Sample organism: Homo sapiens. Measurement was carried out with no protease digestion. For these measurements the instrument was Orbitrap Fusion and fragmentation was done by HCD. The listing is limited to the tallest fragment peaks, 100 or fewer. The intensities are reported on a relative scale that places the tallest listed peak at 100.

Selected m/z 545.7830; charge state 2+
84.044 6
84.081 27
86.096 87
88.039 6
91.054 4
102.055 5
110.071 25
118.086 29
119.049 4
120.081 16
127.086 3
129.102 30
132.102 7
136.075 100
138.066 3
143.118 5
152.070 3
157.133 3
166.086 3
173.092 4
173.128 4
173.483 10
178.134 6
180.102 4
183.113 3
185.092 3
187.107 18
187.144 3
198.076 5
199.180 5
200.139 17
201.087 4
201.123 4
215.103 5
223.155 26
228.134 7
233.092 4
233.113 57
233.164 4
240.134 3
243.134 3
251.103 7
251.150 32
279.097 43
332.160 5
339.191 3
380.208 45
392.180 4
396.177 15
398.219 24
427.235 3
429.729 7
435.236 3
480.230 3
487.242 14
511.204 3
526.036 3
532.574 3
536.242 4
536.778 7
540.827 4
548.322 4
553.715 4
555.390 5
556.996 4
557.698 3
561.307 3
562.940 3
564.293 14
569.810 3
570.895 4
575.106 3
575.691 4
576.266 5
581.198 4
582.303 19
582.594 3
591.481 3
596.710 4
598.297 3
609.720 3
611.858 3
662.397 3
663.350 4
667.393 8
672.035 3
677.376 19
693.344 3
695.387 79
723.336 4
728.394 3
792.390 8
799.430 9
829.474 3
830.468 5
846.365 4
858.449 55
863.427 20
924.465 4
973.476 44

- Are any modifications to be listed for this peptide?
  None to report.

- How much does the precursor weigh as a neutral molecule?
  Computed: 1089.551 Da. Method: (m/z − 1.00728) × 2.

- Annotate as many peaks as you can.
  y1 +V = 118.09; y2 +D = 233.11; y3 +Y = 396.18; y6 +PSI = 693.34; b2 +HI = 251.15; b3 +F = 398.22; b5 +PS = 582.30; b6 +I = 695.39; b7 +Y = 858.45; b7(2+) = 429.73; b8 +D = 973.48; b8(2+) = 487.24; y2-18 = 215.10; b3-18 = 380.21; b5-18 = 564.29; b6-18 = 677.38; b6-18(2+) = 339.19; a2 = 223.16; a6 = 667.39; p-18(2+) = 536.78; int(SI-28) = 173.13; int(SI-18) = 183.11; int(PS) = 185.09; int(SI) = 201.12; int(YD-28) = 251.10; int(YD) = 279.10; int(FPS) = 332.16; int(IYD) = 392.18; int(PSIYD) = 576.27; imm(L/I) = 86.10; imm(D) = 88.04; imm(H) = 110.07; imm(F) = 120.08; imm(Y) = 136.08

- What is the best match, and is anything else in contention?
  HIFPSIYDV, firm, 99%

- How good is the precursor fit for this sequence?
  Error +1.8 ppm vs. calculated m/z 545.7820.

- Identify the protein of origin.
  Solute carrier family 35 member G2 (SLC35G2, Q8TBE7), residues 367 to 375.

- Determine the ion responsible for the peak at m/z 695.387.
  Peak at m/z 695.387, assigned b6: the first 6 residues (HIFPSI), charge 1+.

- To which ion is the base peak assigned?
  The ion imm(Y) gives the peak at m/z 136.075; it corresponds to the immonium ion of tyrosine.